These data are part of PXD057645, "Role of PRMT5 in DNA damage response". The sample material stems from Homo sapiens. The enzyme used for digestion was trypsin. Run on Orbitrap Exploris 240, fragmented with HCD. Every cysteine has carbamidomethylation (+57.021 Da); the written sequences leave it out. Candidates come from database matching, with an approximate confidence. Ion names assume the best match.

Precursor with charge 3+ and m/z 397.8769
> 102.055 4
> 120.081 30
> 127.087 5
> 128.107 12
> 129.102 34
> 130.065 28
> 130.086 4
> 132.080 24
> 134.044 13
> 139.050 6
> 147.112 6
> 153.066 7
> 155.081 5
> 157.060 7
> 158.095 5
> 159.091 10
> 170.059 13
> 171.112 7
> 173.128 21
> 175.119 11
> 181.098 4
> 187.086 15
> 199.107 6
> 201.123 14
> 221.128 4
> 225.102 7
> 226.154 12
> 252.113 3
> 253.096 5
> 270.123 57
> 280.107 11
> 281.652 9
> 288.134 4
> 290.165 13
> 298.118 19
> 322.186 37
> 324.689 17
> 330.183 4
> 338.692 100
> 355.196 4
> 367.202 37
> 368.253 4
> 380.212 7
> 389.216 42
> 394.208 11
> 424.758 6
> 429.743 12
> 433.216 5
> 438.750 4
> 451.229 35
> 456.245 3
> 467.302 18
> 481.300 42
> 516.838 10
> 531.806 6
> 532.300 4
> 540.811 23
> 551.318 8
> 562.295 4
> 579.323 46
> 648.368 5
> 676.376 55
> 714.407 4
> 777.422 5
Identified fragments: 175.119 -> y1; 322.186 -> y2; 451.229 -> y3; 579.323 -> y4; 290.165 -> y4²⁺; 676.376 -> y5; 338.692 -> y5²⁺; 777.422 -> y6; 389.216 -> y6²⁺; 438.750 -> y7²⁺; 433.216 -> y3-H2O; 562.295 -> y4-NH3; 281.652 -> y4-NH3²⁺; 380.212 -> y6-H2O²⁺; 429.743 -> y7-H2O²⁺; 298.118 -> b2-H2O; 102.055 -> a1; 288.134 -> a2; 171.112 -> internal-TP-CO; 173.128 -> internal-VT-CO; 181.098 -> internal-TP-H2O; 199.107 -> internal-TP; 201.123 -> internal-VT; 226.154 -> internal-PK; 355.196 -> internal-PKE; 456.245 -> internal-TPKE; 120.081 -> immonium F; 159.091 -> immonium W
Sequence: EWVTPKEFR
How sure: firm, 99%
Not ruled out: none
Mods: none | Chemical formula: C56H82N14O15 | Calculated mass: 1190.6084 Da | Organism: Homo sapiens | Order not shown by the fragments: E1-W2